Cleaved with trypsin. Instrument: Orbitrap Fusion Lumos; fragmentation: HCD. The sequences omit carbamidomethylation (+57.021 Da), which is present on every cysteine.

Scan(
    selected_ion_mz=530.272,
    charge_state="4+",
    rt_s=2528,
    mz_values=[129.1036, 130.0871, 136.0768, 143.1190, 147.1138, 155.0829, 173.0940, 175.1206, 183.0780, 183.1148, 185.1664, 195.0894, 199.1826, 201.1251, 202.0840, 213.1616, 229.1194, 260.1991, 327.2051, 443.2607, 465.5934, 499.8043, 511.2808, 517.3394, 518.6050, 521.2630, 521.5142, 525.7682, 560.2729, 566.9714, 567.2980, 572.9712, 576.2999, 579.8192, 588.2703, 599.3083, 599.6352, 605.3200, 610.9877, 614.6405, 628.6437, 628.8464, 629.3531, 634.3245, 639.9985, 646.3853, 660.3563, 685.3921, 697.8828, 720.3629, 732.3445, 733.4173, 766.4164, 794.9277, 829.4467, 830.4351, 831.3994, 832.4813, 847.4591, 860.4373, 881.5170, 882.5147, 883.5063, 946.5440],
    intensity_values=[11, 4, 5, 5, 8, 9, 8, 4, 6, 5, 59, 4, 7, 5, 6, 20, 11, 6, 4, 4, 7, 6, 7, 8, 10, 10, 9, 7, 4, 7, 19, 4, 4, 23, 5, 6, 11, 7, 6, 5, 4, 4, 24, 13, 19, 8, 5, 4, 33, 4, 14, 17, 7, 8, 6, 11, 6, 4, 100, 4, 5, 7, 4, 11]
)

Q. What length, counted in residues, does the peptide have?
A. The peptide has 18 residues.

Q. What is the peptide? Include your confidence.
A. EASNQGHHVCILTGRPWR
ID confidence: 0.99
Close rivals: none

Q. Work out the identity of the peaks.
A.
173.0940	a2
175.1206	y1
183.0780	b2-H2O
443.2607	y7++
465.5934	y11+++
499.8043	y8++
511.2808	y12+++
525.7682	p-H2O++++
572.9712	y14+++
579.8192	y9++
610.9877	y15+++
629.3531	y10++
639.9985	y16+++
697.8828	y11++
766.4164	y12++
794.9277	y13++

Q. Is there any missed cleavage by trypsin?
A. No missed cleavages.